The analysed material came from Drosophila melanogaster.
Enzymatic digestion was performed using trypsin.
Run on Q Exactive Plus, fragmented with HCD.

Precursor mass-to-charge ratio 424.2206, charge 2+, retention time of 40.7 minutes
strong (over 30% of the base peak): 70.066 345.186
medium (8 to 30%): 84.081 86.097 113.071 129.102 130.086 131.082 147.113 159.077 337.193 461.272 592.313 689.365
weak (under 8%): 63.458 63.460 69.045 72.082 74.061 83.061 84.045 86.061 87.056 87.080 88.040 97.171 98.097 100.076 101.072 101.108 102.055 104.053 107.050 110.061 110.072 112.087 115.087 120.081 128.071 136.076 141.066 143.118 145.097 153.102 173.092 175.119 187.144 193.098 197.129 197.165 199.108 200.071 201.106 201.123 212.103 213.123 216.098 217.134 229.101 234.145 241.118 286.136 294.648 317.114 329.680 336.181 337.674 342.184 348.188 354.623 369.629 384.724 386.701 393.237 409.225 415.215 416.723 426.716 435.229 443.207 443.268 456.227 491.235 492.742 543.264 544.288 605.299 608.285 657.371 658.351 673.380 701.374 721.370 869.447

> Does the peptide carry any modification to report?
No.

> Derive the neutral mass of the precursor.
The calculation (m/z − 1.00728) × 2 returns 846.427 Da.

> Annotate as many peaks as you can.
y1 = 147.113 | y2 = 234.145 | y3 = 348.188 | y4 = 461.272 | y5 = 592.313 | y6 = 689.365 | y6^2 = 345.186 | b2 = 159.077 | y1-H2O = 129.102 | y1-NH3 = 130.086 | y6-H2O^2 = 336.181 | y7-H2O^2 = 386.701 | b2-H2O = 141.066 | a2 = 131.082 | prec-H2O^2 = 415.215 | TP internal = 199.108 | PM-CO internal = 201.106 | PM internal = 229.101 | PML internal = 342.184 | PMLN internal = 456.227 | PMLNS internal = 543.264 | Imm-P = 70.066 | Imm-T = 74.061 | Imm-K-NH3 = 84.081 | Imm-L/I = 86.097 | Imm-N = 87.056 | Imm-K = 101.108 | Imm-M = 104.053

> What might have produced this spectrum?
GTPMLNSK [99%]

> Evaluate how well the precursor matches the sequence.
Using the theoretical m/z of 424.2207, one obtains an error of -0.3 ppm.

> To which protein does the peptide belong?
Fatty acid synthase (FASN1, B7Z001), residues 966 to 973 (shared; other genes: 1).

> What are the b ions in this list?
b2.